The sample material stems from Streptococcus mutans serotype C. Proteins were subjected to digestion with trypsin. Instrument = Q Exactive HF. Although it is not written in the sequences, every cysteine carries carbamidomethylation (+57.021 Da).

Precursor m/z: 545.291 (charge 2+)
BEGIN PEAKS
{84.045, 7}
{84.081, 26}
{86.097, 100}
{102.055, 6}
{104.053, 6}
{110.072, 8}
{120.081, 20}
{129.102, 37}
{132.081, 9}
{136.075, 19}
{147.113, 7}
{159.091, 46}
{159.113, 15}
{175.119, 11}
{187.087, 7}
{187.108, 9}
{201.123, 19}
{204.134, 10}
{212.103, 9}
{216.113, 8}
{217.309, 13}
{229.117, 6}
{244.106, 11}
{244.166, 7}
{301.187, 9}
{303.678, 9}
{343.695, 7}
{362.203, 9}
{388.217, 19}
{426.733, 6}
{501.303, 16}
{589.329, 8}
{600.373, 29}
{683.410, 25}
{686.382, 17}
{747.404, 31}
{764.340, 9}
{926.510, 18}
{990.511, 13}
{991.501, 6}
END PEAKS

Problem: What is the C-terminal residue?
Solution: It is lysine (K).

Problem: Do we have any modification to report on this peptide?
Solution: Yes. To be listed: oxidation on M4.

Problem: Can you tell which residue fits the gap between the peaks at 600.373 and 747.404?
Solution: The observed gap, 147.031, agrees with the residue mass of methionine (M) with oxidation, 147.035.

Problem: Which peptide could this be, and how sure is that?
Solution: {"VGWM[+15.9949]VLSGPK": 0.99}

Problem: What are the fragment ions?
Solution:
- immonium K-NH3, 84.08
- immonium L/I, 86.10
- immonium M, 104.05
- a2, 129.10
- y1, 147.11
- immonium W, 159.09
- int(LS), 201.12
- int(GW-CO), 216.11
- int(GW), 244.11
- y2, 244.17
- y3, 301.19
- y4, 388.22
- y5, 501.30
- y6, 600.37
- y7-CH4SO, 683.41
- y7, 747.40
- y9-CH4SO, 926.51
- y9, 990.51